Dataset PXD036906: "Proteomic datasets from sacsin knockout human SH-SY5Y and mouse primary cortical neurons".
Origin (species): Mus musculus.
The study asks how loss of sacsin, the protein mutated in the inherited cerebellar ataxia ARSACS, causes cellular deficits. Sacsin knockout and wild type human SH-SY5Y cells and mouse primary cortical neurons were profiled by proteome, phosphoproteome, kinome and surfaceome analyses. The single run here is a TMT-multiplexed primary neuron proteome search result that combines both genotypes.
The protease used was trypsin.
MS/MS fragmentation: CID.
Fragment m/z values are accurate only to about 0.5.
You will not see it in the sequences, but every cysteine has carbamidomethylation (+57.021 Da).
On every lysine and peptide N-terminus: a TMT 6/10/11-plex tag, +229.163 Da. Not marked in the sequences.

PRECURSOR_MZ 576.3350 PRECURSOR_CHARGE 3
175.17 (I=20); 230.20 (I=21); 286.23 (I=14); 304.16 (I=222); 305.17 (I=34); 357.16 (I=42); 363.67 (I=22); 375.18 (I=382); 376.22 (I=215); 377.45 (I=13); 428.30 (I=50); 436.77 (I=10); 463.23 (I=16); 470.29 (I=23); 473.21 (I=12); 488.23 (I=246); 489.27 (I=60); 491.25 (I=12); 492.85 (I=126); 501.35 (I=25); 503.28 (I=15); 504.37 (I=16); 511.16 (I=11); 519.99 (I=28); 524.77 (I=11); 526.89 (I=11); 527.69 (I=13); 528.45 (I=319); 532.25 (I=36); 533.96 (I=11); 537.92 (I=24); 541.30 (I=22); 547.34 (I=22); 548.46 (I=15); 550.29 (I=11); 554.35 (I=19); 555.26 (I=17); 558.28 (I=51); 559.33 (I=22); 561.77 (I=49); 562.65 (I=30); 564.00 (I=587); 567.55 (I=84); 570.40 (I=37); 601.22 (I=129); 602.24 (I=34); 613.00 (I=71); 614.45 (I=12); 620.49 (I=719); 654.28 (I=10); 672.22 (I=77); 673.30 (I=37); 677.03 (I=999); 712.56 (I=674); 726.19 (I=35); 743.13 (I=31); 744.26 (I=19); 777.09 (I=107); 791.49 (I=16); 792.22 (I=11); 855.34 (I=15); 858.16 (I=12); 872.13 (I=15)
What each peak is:
y2 304.16
y3-H2O 357.16
y3 375.18
y4-H2O 470.29
y4 488.23
y4 M+1 489.27
b7²⁺ 492.85
y9²⁺ 501.35
b8²⁺ 528.45
b9²⁺ 564.00
prec-H2O³⁺ 570.40
y5 601.22
y5 M+1 602.24
b10²⁺ 620.49
y6 672.22
y6 M+1 673.30
b11²⁺ 677.03
b12²⁺ 712.56
y7 743.13
y7 M+1 744.26
b13²⁺ 777.09
Hits:
1) QAALLEEAALLAER [99%]
PTMs: only the fixed ones; Calculated monoisotopic mass: 1725.9828 Da; Matched intensity: 81%; Backbone bonds with an ion: 8 of 13; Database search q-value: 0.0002; Source protein: Spectrin beta chain (Sptbn4, Q8VIE5); Observed mass: 1725.983 Da; Order not fixed by the main ion series: Q1-L5